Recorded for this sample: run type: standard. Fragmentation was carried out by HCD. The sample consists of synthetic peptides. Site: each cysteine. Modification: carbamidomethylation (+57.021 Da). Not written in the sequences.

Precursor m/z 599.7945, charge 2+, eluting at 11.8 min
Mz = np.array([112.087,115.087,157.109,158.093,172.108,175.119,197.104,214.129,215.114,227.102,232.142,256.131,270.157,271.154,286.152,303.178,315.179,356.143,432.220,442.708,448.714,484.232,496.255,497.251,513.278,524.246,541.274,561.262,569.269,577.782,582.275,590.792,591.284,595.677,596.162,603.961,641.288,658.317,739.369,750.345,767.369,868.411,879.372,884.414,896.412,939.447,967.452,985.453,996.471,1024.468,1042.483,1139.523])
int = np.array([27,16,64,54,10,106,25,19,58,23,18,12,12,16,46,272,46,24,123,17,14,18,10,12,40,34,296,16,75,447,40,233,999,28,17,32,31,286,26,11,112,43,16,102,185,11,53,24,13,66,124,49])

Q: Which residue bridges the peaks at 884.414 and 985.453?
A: The spacing comes out at 101.039. That corresponds to threonine (T), residue mass 101.048.

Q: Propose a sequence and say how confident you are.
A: RGTPEPEEAGR, confident, 99%

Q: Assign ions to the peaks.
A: 175.12 -> y1; 232.14 -> y2; 303.18 -> y3; 432.22 -> y4; 561.26 -> y5; 658.32 -> y6; 884.41 -> y8; 442.71 -> y8^2+; 985.45 -> y9; 1042.48 -> y10; 214.13 -> b2; 315.18 -> b3; 541.27 -> b5; 767.37 -> b7; 896.41 -> b8; 448.71 -> b8^2+; 967.45 -> b9; 484.23 -> b9^2+; 1024.47 -> b10; 157.11 -> y1-H2O; 158.09 -> y1-NH3; 215.11 -> y2-NH3; 286.15 -> y3-NH3; 641.29 -> y6-NH3; 197.10 -> b2-NH3; 524.25 -> b5-NH3; 750.35 -> b7-NH3; 513.28 -> a5; 996.47 -> a10; 590.79 -> parent-H2O^2+; 591.28 -> parent-NH3^2+; 227.10 -> internal-PE; 256.13 -> internal-GTP; 356.14 -> internal-EPE; 112.09 -> imm. R-NH3

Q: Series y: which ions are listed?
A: y1, y2, y3, y4, y5, y6, y8, y9 and y10.

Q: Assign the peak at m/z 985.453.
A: The ion y9 accounts for m/z 985.453: the last 9 residues (TPEPEEAGR), charge 1+.

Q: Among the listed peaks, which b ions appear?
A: b2, b3, b5, b7, b8, b9 and b10.

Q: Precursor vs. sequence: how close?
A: The calculated m/z equals 599.7942; accordingly, the error equals +0.5 ppm.